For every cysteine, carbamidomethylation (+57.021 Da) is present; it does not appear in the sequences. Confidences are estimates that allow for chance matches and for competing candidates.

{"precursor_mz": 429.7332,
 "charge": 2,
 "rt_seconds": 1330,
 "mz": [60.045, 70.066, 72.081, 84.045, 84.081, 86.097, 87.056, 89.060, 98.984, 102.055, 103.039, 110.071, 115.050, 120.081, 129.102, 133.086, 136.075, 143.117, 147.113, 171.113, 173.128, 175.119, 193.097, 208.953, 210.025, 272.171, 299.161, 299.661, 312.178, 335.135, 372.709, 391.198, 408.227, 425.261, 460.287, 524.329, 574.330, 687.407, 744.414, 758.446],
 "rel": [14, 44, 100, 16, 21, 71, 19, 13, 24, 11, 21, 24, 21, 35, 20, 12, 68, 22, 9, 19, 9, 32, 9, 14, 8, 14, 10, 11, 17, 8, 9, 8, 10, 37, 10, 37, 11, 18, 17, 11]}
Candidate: [+43.0058]-AGYVLHR (confidence 0.85)
Modified residues: carbamylation on the N-terminus
Calculated mass: 857.4508 Da
Precursor error: +1.2 ppm
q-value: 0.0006
Protein match: Mannan-binding lectin serine protease 2 (MASP2, O00187)
Protein positions: 169-175
Observed mass: 857.452 Da
Order not fixed by the main ion series: G2-Y3
Peak annotations:
175.119: y1
312.178: y2
425.261: y3
524.329: y4
744.414: y6
372.709: y6^2+
115.050: b1
335.135: b3
87.056: a1
72.081: imm. V
86.097: imm. L/I
110.071: imm. H
136.075: imm. Y

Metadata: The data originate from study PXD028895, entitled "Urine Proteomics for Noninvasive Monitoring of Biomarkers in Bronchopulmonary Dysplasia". Organism(s): Homo sapiens. Experimental condition: material: urine; time: within 72 hours of birth; extract: MStern Blotting tryptic digest. Proteolysis was carried out with trypsin. Data were collected with HCD fragmentation on Q Exactive.